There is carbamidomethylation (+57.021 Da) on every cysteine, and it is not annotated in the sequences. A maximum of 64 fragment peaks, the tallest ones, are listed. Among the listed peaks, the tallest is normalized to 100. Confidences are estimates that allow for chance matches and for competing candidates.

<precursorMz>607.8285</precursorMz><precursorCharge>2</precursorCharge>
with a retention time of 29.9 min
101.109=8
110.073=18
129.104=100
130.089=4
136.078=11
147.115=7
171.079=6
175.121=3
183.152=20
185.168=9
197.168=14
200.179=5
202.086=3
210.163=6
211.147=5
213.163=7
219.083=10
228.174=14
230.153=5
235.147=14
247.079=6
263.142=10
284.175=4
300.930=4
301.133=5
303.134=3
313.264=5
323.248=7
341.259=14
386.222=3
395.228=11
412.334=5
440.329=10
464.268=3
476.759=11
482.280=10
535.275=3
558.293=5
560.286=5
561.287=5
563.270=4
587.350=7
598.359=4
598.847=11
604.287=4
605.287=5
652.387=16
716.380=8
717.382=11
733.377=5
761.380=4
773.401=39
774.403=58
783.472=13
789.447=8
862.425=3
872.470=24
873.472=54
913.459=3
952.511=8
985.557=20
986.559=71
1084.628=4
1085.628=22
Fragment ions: imm. K = 101.11, imm. H = 110.07, y1-H2O = 129.10, y1-NH3 = 130.09, imm. Y = 136.08, y1 = 147.12, a2 = 235.15, b2 = 263.14, y2 = 284.18, y7-H2O^2+ = 386.22, y7^2+ = 395.23, y4-H2O = 464.27, y8^2+ = 476.76, y4 = 482.28, a4 = 535.28, y9^2+ = 558.29, b4 = 563.27, y6 = 652.39, b6 = 733.38, y7 = 789.45, y8 = 952.51
Best match: VYYHGLPTHK (confident)
Modifications: none
Molecular formula: C58H83N15O14
Calculated monoisotopic mass: 1213.6244 Da
Precursor error: +14.9 ppm
Intensity explained: 33%
Cleavages seen: 7 of 9
Source protein: Cystathionine beta-lyase (RAK27_14275, A0AAW9K6J7)
Location: 272-281
Protein's organism: Carnobacterium maltaromaticum
Precursor neutral mass: 1213.642 Da
Looks chimeric with: KVIVGGVNSPSR/2 at m/z 606.87, with y1 = 175.12, b2 = 228.17, b3 = 341.26, b4 = 440.33, y5 = 560.29, y7 = 716.38, y8 = 773.40, y9 = 872.47, y10 = 985.56, y11 = 1084.63

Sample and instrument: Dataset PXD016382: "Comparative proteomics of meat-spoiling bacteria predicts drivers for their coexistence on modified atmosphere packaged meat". Protease for the digest: trypsin. The instrument in this experiment was Q Exactive HF-X; ions were fragmented by HCD.